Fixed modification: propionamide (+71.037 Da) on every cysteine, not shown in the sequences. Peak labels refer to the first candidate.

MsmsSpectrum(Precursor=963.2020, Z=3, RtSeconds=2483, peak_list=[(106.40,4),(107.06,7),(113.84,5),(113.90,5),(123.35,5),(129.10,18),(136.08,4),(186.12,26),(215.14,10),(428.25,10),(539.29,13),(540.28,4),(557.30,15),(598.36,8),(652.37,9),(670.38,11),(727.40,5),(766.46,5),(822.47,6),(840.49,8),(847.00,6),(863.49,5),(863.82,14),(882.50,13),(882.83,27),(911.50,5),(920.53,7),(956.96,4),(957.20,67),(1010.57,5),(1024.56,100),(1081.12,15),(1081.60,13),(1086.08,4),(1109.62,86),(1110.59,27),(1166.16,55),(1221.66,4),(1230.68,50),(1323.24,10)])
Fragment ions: internal GK = 186.12, a2 = 215.14, b4 = 428.25, b5-H2O = 539.29, b5-NH3 = 540.28, b5 = 557.30, b6-H2O = 652.37, b6 = 670.38, b7 = 727.40, y8 = 766.46, b8-H2O = 822.47, b8 = 840.49, y15++ = 847.00, y23+++ = 863.49, y24+++ = 882.50, y24+++ 13C = 882.83, y16++ = 911.50, b9-NH3 = 920.53, parent-H2O+++ = 957.20, y10 = 1010.57, y18++ = 1024.56, y19++ = 1081.12, y20++ = 1109.62, y21++ = 1166.16, y22-H2O++ = 1221.66, y22++ = 1230.68, y24++ = 1323.24
Best hit: ELGKELGLPEEVLWRQPFPGPGLAVR - 90%
Modified residues: none
Chemical formula: C134H211N35O36
Monoisotopic mass: 2886.5756 Da
Explained intensity: 83%
Backbone bonds with an ion: 11 of 25
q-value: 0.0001
From protein: GMP synthase [glutamine-hydrolyzing] (guaA, A0A1M6IVY8)
Location: 375-400
Order taken from the database: E1-L2, P9-E10, V12-Q16, P17-F18, P19-R26

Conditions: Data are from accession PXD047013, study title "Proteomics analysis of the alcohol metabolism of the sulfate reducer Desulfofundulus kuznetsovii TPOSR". The biological material was derived from Desulfofundulus sp. TPOSR. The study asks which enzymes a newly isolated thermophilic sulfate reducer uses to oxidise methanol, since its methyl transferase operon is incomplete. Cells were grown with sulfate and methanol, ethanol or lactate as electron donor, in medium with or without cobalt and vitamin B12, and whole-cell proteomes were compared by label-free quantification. Experimental condition: strain: TPOSR (DSM 110707); genome: GCF_011393055.1; material: cells; treatment: lactate (20 mM) as electron donor; time: mid-exponential phase. The sample was digested using trypsin. The instrument in this experiment was Orbitrap Exploris 480; ions were fragmented by HCD.